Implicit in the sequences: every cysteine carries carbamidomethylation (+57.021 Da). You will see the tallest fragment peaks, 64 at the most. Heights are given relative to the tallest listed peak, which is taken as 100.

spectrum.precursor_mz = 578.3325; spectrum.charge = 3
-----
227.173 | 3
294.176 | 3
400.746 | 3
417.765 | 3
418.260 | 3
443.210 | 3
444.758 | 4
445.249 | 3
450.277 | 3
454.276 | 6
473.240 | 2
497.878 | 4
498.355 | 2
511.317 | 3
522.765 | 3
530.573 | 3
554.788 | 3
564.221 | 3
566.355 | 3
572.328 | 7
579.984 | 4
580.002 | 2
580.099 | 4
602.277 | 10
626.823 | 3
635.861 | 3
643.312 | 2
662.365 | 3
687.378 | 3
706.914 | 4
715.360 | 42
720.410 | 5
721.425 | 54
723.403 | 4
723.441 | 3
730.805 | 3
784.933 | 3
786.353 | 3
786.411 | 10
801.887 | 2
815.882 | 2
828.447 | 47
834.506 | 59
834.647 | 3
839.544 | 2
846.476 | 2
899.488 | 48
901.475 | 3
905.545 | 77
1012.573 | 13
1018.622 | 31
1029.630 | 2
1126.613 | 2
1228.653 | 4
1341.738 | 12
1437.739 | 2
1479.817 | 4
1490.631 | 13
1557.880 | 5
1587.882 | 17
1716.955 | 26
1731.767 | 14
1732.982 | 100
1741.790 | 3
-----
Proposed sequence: GKSEAEILAINK[+86.0368]VFK
How sure: probable
Molecular formula: C79H133N19O24; Calculated monoisotopic mass: 1731.9771 Da; Precursor error: -0.8 ppm; Matched intensity: 71%; Bond coverage: 8 of 14; Protein match: Acylcarnitine hydrolase (Ces2c, Q91WG0); Location: 296-310; Protein's organism: Mus musculus; Order not shown by the fragments: G1-A5, K12-V13, F14-K15
Explained peaks:
- y2, 294.176
- y5, 721.425
- y6, 834.506
- y6^2+, 417.765
- y7, 905.545
- y8, 1018.622
- y9^2+, 566.355
- b5, 473.240
- b6, 602.277
- b7, 715.360
- b8, 828.447
- b9, 899.488
- b10, 1012.573
- b11, 1126.613
- b13^2+, 720.410
- y7-NH3^2+, 444.758
- b12-NH3^2+, 662.365
- b14-H2O^2+, 784.933
- precursor-H2O^3+, 572.328
- precursor, 1732.982

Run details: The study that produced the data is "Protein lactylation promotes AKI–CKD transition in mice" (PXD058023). Sample: Mus musculus. Digestion of the proteins employed trypsin. The instrument was timsTOF Pro. Fragment peaks have been charge-reduced to 1+ wherever their charge could be determined.